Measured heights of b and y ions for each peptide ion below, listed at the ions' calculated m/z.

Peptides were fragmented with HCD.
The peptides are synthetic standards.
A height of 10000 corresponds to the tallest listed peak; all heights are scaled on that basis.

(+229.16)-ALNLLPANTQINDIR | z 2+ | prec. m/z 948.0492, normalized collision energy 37
    175.119 = 2900 y1
    288.203 = 10000 y2
    301.207 = 4900 b1
    403.230 = 400 y3
    414.291 = 2900 b2
    517.273 = 400 y4
    528.334 = 8501 b3
    630.357 = 300 y5
    641.418 = 7798 b4
    741.407 = 100 y13++
    754.502 = 7100 b5
    758.416 = 300 y6
    859.463 = 500 y7
    922.592 = 500 b7
    973.506 = 400 y8
    1036.635 = 400 b8
    1044.543 = 500 y9
    1137.683 = 200 b9
    1141.596 = 9399 y10
    1254.680 = 2100 y11
    1265.741 = 400 b10
    1367.764 = 800 y12
    1481.807 = 1400 y13
    1594.891 = 900 y14
    1607.895 = 500 b13

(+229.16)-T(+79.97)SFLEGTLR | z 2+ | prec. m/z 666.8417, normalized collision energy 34
    175.119 = 8599 y1
    288.203 = 1500 y2
    389.251 = 300 y3
    411.184 = 4600 b1
    446.272 = 10000 y4
    498.216 = 400 b2
    575.315 = 3000 y5
    645.285 = 1500 b3
    688.399 = 2600 y6
    758.369 = 1600 b4
    835.467 = 2300 y7
    887.411 = 1899 b5
    922.499 = 7500 y8
    944.433 = 600 b6

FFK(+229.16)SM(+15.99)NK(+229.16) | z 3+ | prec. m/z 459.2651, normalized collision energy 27
    295.144 = 1801 b2
    319.181 = 1200 y3++
    326.705 = 2500 b3++
    362.697 = 2000 y4++
    370.221 = 600 b4++
    376.276 = 3201 y1
    443.738 = 900 b5++
    490.319 = 9302 y2
    500.760 = 300 b6++
    541.326 = 10000 y5++
    614.860 = 1100 y6++
    637.354 = 1000 y3
    652.402 = 2800 b3
    724.386 = 1100 y4
    739.434 = 700 b4

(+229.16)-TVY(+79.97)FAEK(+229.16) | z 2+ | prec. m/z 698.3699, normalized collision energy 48
    331.218 = 10000 b1
    376.276 = 6001 y1
    430.286 = 5601 b2
    505.318 = 3301 y2
    576.355 = 2900 y3
    673.316 = 2300 b3
    723.424 = 2100 y4
    820.384 = 800 b4
    891.422 = 600 b5
    1020.464 = 500 b6

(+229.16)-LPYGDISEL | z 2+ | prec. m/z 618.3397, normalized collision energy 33
    132.102 = 800 y1
    343.254 = 2100 b1
    348.177 = 400 y3
    440.307 = 200 b2
    603.370 = 1500 b3
    660.392 = 900 b4
    775.419 = 10000 b5
    888.503 = 1899 b6
    975.535 = 1400 b7
    1104.578 = 700 b8